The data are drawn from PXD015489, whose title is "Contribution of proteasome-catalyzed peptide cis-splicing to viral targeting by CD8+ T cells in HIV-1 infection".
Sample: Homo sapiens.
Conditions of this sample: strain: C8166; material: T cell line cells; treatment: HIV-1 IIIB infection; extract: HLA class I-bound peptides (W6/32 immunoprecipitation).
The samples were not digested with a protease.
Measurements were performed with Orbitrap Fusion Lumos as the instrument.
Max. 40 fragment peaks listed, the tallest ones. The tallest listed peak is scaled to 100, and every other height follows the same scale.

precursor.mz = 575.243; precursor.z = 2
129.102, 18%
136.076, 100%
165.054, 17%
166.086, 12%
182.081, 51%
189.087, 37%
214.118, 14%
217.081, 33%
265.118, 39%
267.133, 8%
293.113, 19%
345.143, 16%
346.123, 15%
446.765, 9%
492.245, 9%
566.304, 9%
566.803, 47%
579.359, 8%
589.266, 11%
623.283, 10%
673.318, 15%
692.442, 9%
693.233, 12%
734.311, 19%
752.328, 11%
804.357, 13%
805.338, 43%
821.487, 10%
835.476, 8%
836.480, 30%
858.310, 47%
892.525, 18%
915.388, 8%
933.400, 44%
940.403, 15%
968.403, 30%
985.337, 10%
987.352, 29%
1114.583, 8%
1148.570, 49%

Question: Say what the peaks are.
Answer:
y1: 182.081
y2: 345.143
y5: 673.318
y6: 804.357
y7: 933.400
b2: 217.081
b3: 346.123
b7: 805.338
b8: 968.403
y7-H2O: 915.388
a2: 189.087
a8: 940.403
int. KEAY: 492.245
Imm-Y: 136.076

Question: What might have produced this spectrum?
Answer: SEEMKEAYY
Reliability: high, 99%
Alternatives: none in contention